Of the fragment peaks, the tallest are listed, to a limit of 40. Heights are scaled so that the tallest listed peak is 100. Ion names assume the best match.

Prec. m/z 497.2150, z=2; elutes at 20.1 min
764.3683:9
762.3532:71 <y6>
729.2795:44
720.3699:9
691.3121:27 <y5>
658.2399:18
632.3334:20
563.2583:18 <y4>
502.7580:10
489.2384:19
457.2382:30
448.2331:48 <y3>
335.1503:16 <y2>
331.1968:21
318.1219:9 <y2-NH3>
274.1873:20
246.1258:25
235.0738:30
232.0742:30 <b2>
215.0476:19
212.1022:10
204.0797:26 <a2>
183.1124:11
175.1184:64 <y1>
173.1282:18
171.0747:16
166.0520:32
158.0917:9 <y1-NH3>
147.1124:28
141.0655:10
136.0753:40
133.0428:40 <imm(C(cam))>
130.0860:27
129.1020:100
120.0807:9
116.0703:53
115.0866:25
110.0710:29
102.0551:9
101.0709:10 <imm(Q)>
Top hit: AC(+57.02)AQDLC(+57.02)R, very high
Calculated monoisotopic mass: 992.4168 Da
Mass error: -1.3 ppm
Matched intensity: 35%
Bond coverage: 6 of 7
Protein match: Mucin-5B (MUC5B, Q9HC84)
Position in protein: 286-293
Organism: Homo sapiens
Precursor neutral mass: 992.415 Da
Order taken from the database: A1-C2

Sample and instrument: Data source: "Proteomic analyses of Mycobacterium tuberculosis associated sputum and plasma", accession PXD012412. The study's record names Mycobacterium tuberculosis and Homo sapiens. Conditions of this sample: extract: FASP tryptic digest. Proteolysis was carried out with trypsin. Instrument and fragmentation method: Q Exactive, HCD.